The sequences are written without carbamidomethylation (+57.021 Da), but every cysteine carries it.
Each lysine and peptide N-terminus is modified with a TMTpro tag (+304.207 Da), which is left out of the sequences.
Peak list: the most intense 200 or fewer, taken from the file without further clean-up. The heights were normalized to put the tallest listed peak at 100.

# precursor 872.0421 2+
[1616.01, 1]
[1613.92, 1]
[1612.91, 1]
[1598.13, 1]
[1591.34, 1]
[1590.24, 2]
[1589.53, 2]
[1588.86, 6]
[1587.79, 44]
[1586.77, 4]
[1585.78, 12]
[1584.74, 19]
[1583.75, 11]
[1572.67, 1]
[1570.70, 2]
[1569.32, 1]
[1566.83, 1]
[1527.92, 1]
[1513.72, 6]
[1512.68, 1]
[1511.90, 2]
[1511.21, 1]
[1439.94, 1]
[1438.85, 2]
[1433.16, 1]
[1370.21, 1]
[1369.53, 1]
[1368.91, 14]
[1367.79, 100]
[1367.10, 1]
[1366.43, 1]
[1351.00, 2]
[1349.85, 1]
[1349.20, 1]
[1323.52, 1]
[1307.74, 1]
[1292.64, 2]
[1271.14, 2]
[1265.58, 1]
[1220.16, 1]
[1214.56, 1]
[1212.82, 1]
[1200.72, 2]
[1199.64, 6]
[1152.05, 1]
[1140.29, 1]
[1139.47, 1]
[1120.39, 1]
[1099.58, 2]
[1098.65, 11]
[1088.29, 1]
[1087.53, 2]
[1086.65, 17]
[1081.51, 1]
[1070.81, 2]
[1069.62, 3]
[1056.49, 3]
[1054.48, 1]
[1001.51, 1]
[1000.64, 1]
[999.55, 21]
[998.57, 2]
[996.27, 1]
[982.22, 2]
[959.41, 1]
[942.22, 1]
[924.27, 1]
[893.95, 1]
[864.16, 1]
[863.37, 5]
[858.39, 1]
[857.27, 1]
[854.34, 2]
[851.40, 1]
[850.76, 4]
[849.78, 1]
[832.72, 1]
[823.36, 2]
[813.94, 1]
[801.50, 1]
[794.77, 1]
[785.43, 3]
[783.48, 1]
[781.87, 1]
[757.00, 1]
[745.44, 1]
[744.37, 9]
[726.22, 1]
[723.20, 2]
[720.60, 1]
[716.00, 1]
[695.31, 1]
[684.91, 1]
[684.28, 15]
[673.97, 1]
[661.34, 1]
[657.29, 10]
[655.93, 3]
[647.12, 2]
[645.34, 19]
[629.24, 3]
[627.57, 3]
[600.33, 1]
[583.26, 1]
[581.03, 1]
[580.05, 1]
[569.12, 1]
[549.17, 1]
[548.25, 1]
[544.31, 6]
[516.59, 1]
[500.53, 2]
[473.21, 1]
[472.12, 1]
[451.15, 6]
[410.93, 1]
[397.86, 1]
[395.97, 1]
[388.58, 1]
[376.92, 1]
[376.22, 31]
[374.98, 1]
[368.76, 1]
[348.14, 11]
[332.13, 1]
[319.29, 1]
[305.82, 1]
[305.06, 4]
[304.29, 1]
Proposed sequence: APALSPTRPPK 99%
Modifications: only the fixed ones; Formula: C67[13C]14H137N17[15N]4O20; Calculated mass: 1742.0700 Da; Precursor error: -0.2 ppm; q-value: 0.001; Order taken from the database: P2-A3, P6-R8
Fragment ions: y1 at 451.15 | y3 at 645.34 | y6 at 999.55 | y6(2+) at 500.53 | y7 at 1086.65 | y8 at 1199.64 | y10 at 1367.79 | y10(2+) at 684.28 | b1 at 376.22 | b3 at 544.31 | b4 at 657.29 | b5 at 744.37 | b8 at 1098.65 | y7-NH3 at 1069.62 | b6-H2O at 823.36 | a1 at 348.14 | a4 at 629.24 | b5 M+1 at 745.44 | y6 M+1 at 1000.64 | y7-NH3 M+1 at 1070.81 | y7 M+1 at 1087.53 | b8 M+1 at 1099.58 | y8 M+1 at 1200.72 | y10 M+1 at 1368.91

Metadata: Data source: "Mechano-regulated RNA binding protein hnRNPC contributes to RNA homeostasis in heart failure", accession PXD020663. The sample derives from Homo sapiens. Proteolytic enzyme: trypsin. Spectra were recorded on Orbitrap Fusion Lumos using CID fragmentation. The fragment scans are low resolution (about ±0.5 m/z).